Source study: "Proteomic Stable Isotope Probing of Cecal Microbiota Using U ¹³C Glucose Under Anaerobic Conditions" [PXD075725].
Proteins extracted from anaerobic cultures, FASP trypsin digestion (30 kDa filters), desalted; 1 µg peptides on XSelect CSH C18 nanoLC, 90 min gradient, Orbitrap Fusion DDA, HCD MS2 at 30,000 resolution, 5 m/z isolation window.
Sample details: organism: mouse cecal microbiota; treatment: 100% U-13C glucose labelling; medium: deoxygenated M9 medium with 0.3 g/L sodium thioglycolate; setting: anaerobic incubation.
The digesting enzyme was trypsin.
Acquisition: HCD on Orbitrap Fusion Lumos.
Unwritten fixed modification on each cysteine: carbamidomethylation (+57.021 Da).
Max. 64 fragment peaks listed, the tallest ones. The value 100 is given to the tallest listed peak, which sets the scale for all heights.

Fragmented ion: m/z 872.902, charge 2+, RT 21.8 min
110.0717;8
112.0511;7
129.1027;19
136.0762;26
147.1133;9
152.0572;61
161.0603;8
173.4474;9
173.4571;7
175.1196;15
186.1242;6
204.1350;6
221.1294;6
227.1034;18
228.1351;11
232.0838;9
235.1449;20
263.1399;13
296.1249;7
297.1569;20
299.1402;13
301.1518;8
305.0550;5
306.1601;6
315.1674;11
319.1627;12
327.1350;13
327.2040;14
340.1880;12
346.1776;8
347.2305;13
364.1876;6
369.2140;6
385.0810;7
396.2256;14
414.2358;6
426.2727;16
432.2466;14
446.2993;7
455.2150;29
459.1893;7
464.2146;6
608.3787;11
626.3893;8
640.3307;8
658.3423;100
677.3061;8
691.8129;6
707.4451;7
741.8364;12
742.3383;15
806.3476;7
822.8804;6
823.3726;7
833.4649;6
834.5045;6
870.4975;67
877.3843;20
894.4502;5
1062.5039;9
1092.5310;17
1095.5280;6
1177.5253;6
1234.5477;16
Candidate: VYTFGDGKAEGNAEMR (99%)
Intensity explained: 23%; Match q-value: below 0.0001; Observed mass: 1743.789 Da; Residues the ladder does not order: G7-K8, G11-E14
Identified fragments: 136.0762 (imm(Y)), 175.1196 (y1), 235.1449 (a2), 263.1399 (b2), 301.1518 (int DGK), 306.1601 (y2), 346.1776 (b3-18), 364.1876 (b3), 677.3061 (y6), 741.8364 (y14(2+)), 742.3383 (y14(2+) M+1), 806.3476 (y7), 823.3726 (y15(2+)), 877.3843 (y8), 1062.5039 (y10), 1177.5253 (y11), 1234.5477 (y12)